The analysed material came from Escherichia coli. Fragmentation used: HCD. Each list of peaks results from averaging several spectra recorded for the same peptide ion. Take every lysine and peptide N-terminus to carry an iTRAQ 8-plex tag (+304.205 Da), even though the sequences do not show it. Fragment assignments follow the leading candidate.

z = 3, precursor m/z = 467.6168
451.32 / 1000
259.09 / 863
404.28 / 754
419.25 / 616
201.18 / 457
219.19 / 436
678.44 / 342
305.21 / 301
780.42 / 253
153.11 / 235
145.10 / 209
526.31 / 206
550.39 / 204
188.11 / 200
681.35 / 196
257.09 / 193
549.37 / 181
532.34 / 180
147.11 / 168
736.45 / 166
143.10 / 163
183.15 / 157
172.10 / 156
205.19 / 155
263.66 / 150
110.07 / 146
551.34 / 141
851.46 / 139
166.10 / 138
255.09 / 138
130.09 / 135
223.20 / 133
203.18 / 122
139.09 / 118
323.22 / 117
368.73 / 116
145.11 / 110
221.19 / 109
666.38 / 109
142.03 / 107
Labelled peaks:
  451.32 y1 +K
  550.39 y2 +V
  678.44 y4 +GA
  404.28 b1 +V
  551.34 b2 +F
  666.38 b3 +N[Deamidated]
  780.42 b5 +GG
  851.46 b6 +A
  305.21 cleaved tag
Candidate: VFN[Deamidated]GGAVK (confident, 99%)
Bonds covered: 7 of 7 | Protein: D-methionine-binding lipoprotein MetQ (metQ, P28635) | Protein positions: 262-269 | Order taken from the database: none